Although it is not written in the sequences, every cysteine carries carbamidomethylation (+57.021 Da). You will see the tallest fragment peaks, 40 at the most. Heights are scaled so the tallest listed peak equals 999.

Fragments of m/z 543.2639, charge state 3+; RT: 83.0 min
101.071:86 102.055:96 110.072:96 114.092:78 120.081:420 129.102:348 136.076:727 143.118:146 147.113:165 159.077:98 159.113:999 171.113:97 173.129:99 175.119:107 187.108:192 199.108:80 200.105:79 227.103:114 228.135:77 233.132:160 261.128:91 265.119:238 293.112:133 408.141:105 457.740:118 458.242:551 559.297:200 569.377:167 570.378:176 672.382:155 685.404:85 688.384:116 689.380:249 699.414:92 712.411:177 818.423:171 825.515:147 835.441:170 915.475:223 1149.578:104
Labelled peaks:
m/z 101.071: Imm-Q
m/z 102.055: Imm-E
m/z 110.072: Imm-H
m/z 120.081: Imm-F
m/z 129.102: y1-H2O
m/z 136.076: Imm-Y
m/z 143.118: int(IG-CO)
m/z 147.113: y1
m/z 159.113: a2
m/z 171.113: int(IG)
m/z 187.108: b2
m/z 200.105: int(AQ)
m/z 265.119: int(YE-CO)
m/z 293.112: int(YE)
m/z 408.141: int(YED)
m/z 559.297: y5
m/z 672.382: y6
m/z 818.423: y7-NH3
m/z 835.441: y7
m/z 1149.578: y10
Putative peptide: SVYEDAQYIGHAFK (prob. 90%)
Modified residues: none; Chemical formula: C75H106N18O23; Share of listed intensity explained: 61%; Bonds covered: 6 of 13; Neutral mass: 1626.770 Da; Cleavage: one end was not made by the enzyme

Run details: Peptides were generated by digestion with trypsin. Method used for fragmentation: HCD.